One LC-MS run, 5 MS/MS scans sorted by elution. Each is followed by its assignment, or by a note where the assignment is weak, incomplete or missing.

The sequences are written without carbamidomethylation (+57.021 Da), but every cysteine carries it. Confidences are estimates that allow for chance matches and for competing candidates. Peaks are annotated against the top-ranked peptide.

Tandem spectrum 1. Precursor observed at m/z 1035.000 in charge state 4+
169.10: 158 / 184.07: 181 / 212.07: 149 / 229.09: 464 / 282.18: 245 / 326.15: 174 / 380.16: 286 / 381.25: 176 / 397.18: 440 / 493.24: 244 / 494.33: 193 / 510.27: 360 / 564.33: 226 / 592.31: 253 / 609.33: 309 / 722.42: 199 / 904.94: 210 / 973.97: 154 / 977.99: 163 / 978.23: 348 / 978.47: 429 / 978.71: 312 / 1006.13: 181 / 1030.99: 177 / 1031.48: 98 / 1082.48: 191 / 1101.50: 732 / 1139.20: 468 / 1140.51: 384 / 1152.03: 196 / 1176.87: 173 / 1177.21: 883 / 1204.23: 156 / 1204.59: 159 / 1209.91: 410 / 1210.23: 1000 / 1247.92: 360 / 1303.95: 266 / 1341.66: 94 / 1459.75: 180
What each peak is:
y4 564.33
y16^2 904.94
y20^2 1152.03
y26^3 1006.13
y28^3 1082.48
y30^3 1139.20
y31^3 1176.87
y32^3 1209.91
y36^3 1341.66
b2 229.09
b3 326.15
b4 397.18
b5 510.27
b6 609.33
b7 722.42
b31^3 1101.50
b2-NH3 212.07
b4-NH3 380.16
b5-NH3 493.24
b6-NH3 592.31
b18-NH3^2 977.99
int(PA) 169.10
int(PAI) 282.18
int(PAIV) 381.25
int(PAIVI) 494.33
y32^3 M+1 1210.23
Candidate peptides:
- NNPAIVIIGNN(deam)GQIHYDHQNDGASQALASCQRDFRNK, 60%
- NNPAIVIIGN(deam)NGQIHYDHQNDGASQALASCQRDFRNK, 10%
- NNPAIVIIGNNGQ(deam)IHYDHQNDGASQALASCQRDFRNK, 5%
Localization is not certain.
Protein: Protein ERGIC-53 (LMAN1, P49257)

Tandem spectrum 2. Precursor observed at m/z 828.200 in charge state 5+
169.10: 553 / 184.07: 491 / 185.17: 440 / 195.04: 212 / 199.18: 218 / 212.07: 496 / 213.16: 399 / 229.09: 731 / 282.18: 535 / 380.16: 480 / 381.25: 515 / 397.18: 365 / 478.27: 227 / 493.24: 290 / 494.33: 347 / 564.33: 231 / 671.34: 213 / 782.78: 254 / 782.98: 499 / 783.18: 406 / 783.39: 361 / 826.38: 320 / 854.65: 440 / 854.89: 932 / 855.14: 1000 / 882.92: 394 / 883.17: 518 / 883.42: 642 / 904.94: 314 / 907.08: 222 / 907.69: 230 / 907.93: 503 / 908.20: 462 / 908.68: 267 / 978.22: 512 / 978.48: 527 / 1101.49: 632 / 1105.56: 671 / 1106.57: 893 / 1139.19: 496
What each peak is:
y4 564.33
y16^2 904.94
y29^3 1101.49
y30^3 1139.19
b2 229.09
b4 397.18
b2-NH3 212.07
b4-NH3 380.16
b5-NH3 493.24
int(PAI) 282.18
int(PAIV) 381.25
int(PAIVI) 494.33
Candidate peptides:
- NNPAIVIIGNN(deam)GQIHYDHQNDGASQALASCQRDFRNK, 35%
- NNPAIVIIGN(deam)NGQIHYDHQNDGASQALASCQRDFRNK, 5%
Localization is not certain.

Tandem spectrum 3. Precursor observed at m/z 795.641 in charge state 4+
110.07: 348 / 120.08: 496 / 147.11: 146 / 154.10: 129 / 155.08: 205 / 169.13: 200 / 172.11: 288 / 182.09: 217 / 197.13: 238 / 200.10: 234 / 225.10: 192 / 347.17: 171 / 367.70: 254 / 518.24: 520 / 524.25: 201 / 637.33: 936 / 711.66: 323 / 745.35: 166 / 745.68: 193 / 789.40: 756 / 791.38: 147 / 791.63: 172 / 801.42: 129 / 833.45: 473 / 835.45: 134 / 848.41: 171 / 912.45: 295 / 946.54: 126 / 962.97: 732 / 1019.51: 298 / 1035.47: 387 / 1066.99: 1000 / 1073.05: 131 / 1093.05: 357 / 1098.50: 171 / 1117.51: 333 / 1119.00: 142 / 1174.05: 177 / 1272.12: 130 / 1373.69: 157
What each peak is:
y1 147.11
y9 1035.47
y9^2 518.24
y19^2 1066.99
y19^3 711.66
y20^2 1117.51
y21^2 1174.05
y23^2 1272.12
y23^3 848.41
b2 225.10
b5 524.25
b6 637.33
b7^2 367.70
b8 833.45
b9 946.54
b20^2 1073.05
precursor-NH3^4 791.38
int(PV-CO) 169.13
int(PV) 197.13
Imm-H 110.07
precursor-NH3^4 M+1 791.63
Candidate peptides:
- HSEGLLPVITPMAGNQRVEDPARSCMEGK, 90%
Modified residues: only the fixed ones
Theoretical neutral mass: 3178.5322 Da
Explained intensity: 56%
Cleavages seen: 9 of 28
Protein: Sodium-coupled neutral amino acid transporter 3 (SLC38A3, Q99624)

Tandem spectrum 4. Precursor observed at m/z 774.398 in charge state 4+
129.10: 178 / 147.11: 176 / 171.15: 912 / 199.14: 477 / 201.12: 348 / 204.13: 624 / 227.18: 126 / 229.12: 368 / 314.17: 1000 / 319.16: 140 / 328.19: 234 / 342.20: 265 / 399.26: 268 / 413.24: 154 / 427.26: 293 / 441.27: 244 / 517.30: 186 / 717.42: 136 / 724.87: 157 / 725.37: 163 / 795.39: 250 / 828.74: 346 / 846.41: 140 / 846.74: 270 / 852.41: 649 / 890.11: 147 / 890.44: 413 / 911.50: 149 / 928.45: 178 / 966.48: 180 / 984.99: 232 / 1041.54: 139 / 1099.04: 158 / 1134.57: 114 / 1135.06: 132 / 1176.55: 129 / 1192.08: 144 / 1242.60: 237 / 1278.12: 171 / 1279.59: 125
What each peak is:
y1 147.11
y2 204.13
y3 319.16
y5 517.30
y7 717.42
y9 911.50
y10^3 328.19
y18^2 928.45
y19^2 984.99
y20^2 1041.54
y21^2 1099.04
y22^2 1134.57
y23^2 1192.08
y24^2 1242.60
y24^3 828.74
y25^2 1278.12
y25^3 852.41
y26^3 890.11
b2 199.14
b3 314.17
b4 427.26
y1-H2O 129.10
a2 171.15
a4 399.26
int(IS) 201.12
int(LL) 227.18
int(DL) 229.12
int(DLL) 342.20
int(DLLA) 413.24
int(VDLL) 441.27
y26^3 M+1 890.44
Candidate peptides:
- VVDLLATDADIISRCQGGNNAGHTVVVDGK, 99%
Modified residues: only the fixed ones
Theoretical neutral mass: 3093.5513 Da
Explained intensity: 86%
Cleavages seen: 18 of 29
Protein: Adenylosuccinate synthetase isozyme 1 (ADSS1, Q8N142)

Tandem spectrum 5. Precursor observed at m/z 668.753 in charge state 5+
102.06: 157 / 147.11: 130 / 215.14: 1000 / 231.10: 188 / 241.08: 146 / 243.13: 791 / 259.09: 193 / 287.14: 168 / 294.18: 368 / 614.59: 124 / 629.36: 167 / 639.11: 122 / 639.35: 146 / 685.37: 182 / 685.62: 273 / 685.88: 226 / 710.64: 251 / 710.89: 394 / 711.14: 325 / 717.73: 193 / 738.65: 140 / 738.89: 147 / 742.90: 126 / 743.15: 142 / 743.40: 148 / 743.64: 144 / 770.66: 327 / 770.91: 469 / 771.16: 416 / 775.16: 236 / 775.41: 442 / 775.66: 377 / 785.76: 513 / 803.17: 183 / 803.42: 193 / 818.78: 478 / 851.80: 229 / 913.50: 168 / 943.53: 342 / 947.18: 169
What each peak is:
y1 147.11
y2 294.18
y17^2 943.53
y17^3 629.36
y19^3 717.73
y21^3 785.76
y22^3 818.78
y23^3 851.80
y25^3 913.50
y26^3 947.18
b2 243.13
y6-H2O 775.41
a2 215.14
int(ET) 231.10
int(EE-H2O) 241.08
int(EE) 259.09
int(TGQ) 287.14
Imm-E 102.06
Candidate peptides:
- LEEETGQVVGFHQPGSIRLATTPVRVDEFK, 90%
Modified residues: none
Theoretical neutral mass: 3338.7259 Da
Explained intensity: 53%
Cleavages seen: 10 of 29
Protein: Dimethylglycine dehydrogenase, mitochondrial (DMGDH, Q9UI17)

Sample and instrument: The specimen is from Homo sapiens. Sample conditions: method: Q Exactive, LC-MS/MS. The protease used was trypsin. Fragmentation used: HCD.